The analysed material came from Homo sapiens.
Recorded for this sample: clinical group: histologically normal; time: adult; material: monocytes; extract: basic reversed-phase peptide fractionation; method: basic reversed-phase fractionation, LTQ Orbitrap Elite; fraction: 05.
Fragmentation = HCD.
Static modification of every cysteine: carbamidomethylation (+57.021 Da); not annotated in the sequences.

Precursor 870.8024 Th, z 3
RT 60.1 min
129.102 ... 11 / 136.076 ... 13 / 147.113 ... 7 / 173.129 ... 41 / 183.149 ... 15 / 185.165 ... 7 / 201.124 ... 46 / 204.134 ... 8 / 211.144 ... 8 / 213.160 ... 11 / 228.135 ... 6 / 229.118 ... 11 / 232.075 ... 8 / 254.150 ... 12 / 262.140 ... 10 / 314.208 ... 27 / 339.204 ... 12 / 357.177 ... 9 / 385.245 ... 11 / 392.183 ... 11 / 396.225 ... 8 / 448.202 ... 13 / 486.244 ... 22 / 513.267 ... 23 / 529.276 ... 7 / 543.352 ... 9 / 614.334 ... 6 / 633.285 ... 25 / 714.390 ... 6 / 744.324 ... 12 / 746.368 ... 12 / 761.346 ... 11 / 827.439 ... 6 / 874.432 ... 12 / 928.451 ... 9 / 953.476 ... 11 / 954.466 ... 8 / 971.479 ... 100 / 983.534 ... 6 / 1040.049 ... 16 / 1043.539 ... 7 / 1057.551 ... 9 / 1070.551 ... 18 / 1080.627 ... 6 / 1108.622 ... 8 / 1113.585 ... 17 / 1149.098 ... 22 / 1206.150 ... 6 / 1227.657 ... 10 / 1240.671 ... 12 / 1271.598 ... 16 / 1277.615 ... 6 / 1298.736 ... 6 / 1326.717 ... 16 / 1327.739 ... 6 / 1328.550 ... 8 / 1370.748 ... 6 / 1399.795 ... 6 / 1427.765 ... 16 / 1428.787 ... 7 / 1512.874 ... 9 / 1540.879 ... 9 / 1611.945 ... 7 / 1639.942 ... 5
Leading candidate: SLIAFNSDRPGVLGIVPLQGQGEDK 99%
Elemental formula: C115H188N32O37 | Theoretical neutral mass: 2609.3813 Da | Matched intensity: 65% | Bond coverage: 14 of 24
Identified fragments: 971.479 [y9]; 201.124 [b2]; 173.129 [a2]; 314.208 [b3]; 633.285 [y6]; 1149.098 [y22 2+]; 486.244 [y9 2+]; 1070.551 [y10]; 1113.585 [y21 2+]; 1427.765 [b14]; 1040.049 [y20 2+]; 183.149 [int(PL-CO)]; 448.202 [y4]; 874.432 [y8]; 744.324 [y7-NH3]; 254.150 [int(PGV)]; 1240.671 [y12]; 339.204 [int(PLQ)]; 761.346 [y7]; 129.102 [y1-H2O]; 385.245 [b4]; 953.476 [y9-H2O]; 213.160 [int(VL)]; 262.140 [y2]; 954.466 [y9-NH3]; 211.144 [int(PL)]; 396.225 [int(PLQG)]; 147.113 [y1]; 185.165 [int(VL-CO)]; 714.390 [b14 2+]; 1370.748 [b13]